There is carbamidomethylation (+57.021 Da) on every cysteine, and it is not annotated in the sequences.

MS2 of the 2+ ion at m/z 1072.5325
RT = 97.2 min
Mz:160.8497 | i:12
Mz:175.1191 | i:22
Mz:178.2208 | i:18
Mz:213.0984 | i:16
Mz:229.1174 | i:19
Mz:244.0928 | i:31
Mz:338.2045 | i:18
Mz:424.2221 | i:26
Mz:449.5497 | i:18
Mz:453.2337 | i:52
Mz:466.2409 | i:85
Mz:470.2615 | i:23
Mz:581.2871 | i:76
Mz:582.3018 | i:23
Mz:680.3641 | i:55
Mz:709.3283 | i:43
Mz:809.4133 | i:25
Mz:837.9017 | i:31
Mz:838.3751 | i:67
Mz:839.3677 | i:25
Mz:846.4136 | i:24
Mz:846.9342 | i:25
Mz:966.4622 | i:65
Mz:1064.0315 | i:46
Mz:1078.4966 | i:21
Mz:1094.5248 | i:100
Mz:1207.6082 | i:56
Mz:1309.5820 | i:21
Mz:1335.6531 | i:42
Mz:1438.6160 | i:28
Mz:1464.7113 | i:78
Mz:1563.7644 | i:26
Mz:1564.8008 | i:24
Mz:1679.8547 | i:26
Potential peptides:
1. (pyro)-QLLDQVEQIQKEQDYQR | almost certain
Chemical formula: C92H146N26O33
Monoisotopic mass: 2143.0546 Da
Protein: Transmembrane emp24 domain-containing protein 4 (TMED4, Q7Z7H5)
Position in protein: 162-178
Neutral mass: 2143.050 Da
Order taken from the database: Q1-L3, Q13-D14, Y15-Q16
Assigned peaks: 175.1191 is y1, 229.1174 is int LD, 244.0928 is int DQ, 338.2045 is b3, 453.2337 is b4, 466.2409 is y3, 470.2615 is int LLDQ, 581.2871 is b5, 680.3641 is b6, 709.3283 is y5, 809.4133 is b7, 837.9017 is y13-NH3++, 838.3751 is y6, 846.4136 is y13++, 966.4622 is y7, 1064.0315 is parent-NH3++, 1094.5248 is y8, 1207.6082 is y9, 1335.6531 is y10, 1464.7113 is y11, 1563.7644 is y12

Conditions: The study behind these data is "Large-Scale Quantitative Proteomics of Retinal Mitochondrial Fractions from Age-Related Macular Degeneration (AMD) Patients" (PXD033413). Taxon: Homo sapiens. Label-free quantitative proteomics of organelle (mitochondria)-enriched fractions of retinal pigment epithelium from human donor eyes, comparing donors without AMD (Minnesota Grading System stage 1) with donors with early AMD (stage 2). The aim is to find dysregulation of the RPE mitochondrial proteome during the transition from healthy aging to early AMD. The protein sample was treated with trypsin for digestion. Which instrument? Orbitrap Fusion Lumos.